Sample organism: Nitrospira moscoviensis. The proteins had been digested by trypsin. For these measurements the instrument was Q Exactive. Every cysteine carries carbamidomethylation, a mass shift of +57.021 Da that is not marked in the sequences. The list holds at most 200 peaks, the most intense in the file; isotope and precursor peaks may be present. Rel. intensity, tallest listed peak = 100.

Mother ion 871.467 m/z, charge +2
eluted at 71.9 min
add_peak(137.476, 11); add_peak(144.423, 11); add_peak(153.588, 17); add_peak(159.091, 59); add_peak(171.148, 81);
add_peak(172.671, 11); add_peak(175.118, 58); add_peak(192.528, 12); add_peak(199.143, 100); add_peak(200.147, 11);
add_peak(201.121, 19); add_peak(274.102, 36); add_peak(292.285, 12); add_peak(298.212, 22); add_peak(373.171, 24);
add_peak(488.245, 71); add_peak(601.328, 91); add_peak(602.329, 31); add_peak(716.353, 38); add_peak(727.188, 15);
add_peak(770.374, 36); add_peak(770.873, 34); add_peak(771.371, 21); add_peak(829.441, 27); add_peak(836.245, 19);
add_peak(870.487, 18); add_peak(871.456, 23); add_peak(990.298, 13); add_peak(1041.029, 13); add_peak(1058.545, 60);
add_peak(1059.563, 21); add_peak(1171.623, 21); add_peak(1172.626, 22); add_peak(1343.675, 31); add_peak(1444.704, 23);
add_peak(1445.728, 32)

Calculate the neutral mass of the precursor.
The neutral mass is 1740.919 Da, from (m/z − 1.00728) × 2.

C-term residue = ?
The residue is arginine (R).

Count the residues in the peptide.
It has 16 residues.

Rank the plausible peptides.
VVVTGDITQIDLPTDR, 0.99

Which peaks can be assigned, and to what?
y1 (175.118) | y4 (488.245) | y5 (601.328) | y6 (716.353) | y7 (829.441) | y9 (1058.545) | y10 (1171.623) | y12 (1343.675) | b2 (199.143) | b3 (298.212) | a2 (171.148) | int. VT (201.121) | int. TGD (274.102) | int. VTGD (373.171) | b2 isotope (200.147) | y5 isotope (602.329) | y10 isotope (1172.626)